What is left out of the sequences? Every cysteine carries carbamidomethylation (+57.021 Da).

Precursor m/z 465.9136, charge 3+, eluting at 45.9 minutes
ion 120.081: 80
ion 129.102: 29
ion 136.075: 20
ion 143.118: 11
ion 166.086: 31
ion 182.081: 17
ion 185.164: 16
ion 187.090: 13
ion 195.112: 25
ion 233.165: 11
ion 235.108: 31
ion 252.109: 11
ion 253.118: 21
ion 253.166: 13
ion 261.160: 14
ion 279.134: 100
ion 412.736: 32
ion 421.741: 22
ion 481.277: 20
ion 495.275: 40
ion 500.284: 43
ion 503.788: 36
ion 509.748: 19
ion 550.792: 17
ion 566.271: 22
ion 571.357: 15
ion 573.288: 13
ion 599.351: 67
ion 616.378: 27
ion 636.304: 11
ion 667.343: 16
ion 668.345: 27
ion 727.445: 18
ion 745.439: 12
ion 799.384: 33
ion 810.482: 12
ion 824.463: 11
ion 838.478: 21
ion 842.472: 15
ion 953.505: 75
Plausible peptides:
1) IRTEVKDFQPY, almost certain
Modifications: none | Theoretical neutral mass: 1394.7194 Da | Error: -0.3 ppm | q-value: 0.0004 | Source protein: Peroxiredoxin-like 2A (PRXL2A, Q9BRX8) | Observed mass: 1394.719 Da
What each peak is:
ion	m/z
F immonium	120.081
Y immonium	136.075
y1	182.081
b2-NH3	253.166
y2	279.134
b7-H2O(2+)	412.736
b7(2+)	421.741
b8(2+)	495.275
b4	500.284
b9-NH3(2+)	550.792
a5	571.357
b5	599.351
b6	727.445
b7-H2O	824.463
b7	842.472

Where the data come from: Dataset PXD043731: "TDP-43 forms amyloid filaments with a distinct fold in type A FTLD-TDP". This one is from Homo sapiens. The protease used was chymotrypsin. Fragmentation by HCD; spectra measured on Orbitrap Eclipse.